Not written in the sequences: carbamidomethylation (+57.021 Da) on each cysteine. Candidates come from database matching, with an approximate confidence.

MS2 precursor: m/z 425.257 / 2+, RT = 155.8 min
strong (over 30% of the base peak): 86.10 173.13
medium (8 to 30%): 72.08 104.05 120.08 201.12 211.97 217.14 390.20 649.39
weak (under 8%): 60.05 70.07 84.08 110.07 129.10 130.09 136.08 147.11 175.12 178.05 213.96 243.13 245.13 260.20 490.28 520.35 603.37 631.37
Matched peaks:
  60.05 a1
  84.08 immonium K-NH3
  86.10 immonium L/I
  120.08 immonium F
  129.10 y1-H2O
  130.09 y1-NH3
  147.11 y1
  173.13 a2
  201.12 b2
  243.13 int. LE
  260.20 y2
  390.20 int. ELF
  520.35 y4
  631.37 y5-H2O
  649.39 y5
Proposed peptide: SLELFIK - fairly confident, 95%
PTMs: none
Elemental formula: C41H68N8O11
Calculated monoisotopic mass: 848.5008 Da
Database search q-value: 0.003
Protein: Monooxygenase subunit (PP_3644, Q88GS4)
Taxon: Pseudomonas putida
Residues whose order the peaks leave open: S1-L2, L4-F5

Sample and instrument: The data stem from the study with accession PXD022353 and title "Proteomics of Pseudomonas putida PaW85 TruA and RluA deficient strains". organism=Pseudomonas putida KT2440. Sample conditions: strain: PaW85 (KT2440 isogenic); material: whole cells; genotype: wild type; medium: M9 glucose + casamino acids; time: mid-log phase. Proteins were digested with trypsin. Which instrument? LTQ Orbitrap XL.